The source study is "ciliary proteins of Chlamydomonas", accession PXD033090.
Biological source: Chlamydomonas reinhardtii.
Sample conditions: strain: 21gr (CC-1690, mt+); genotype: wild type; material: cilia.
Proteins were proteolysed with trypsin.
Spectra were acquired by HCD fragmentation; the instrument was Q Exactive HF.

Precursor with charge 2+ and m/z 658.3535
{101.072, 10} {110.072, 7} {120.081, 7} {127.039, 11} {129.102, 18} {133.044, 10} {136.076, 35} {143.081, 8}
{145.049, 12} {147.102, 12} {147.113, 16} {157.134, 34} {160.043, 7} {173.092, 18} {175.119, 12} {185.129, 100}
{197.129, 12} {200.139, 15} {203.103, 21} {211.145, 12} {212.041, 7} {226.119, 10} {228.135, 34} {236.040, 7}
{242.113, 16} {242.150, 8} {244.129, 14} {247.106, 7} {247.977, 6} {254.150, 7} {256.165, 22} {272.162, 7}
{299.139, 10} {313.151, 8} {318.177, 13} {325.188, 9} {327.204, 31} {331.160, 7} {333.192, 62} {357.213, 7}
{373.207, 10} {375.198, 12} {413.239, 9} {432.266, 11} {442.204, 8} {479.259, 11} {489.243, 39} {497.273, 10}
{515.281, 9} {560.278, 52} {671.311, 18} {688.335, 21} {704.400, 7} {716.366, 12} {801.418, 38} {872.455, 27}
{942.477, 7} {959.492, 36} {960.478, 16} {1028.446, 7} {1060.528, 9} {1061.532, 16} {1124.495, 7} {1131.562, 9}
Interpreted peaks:
- imm. Q, 101.072
- y1-H2O, 129.102
- internal-AA, 143.081
- y1, 147.113
- a2, 157.134
- internal-AT, 173.092
- b2, 185.129
- internal-LQ, 242.150
- y3-NH3, 244.129
- internal-SAL-H2O, 254.150
- b3, 256.165
- internal-SAL, 272.162
- y4, 318.177
- internal-AATS, 331.160
- b4, 357.213
- internal-TSAL, 373.207
- y5, 375.198
- y7, 489.243
- b6-H2O, 497.273
- b6, 515.281
- y8, 560.278
- y9-NH3, 671.311
- y9, 688.335
- y10, 801.418
- y11, 872.455
- y12, 959.492
- y13, 1060.528
- y14, 1131.562
Peptide: LAATSALQAGGGGGGK (prob. 99%)
Formula: C54H94N18O20; Calculated monoisotopic mass: 1314.6892 Da; Error: +2.5 ppm; Backbone bonds with an ion: 11 of 15; From protein: Cyclic nucleotide-binding domain-containing protein (CHLRE_07g354650v5, A0A2K3DLJ1); Residues: 271-286; Measured neutral mass: 1314.692 Da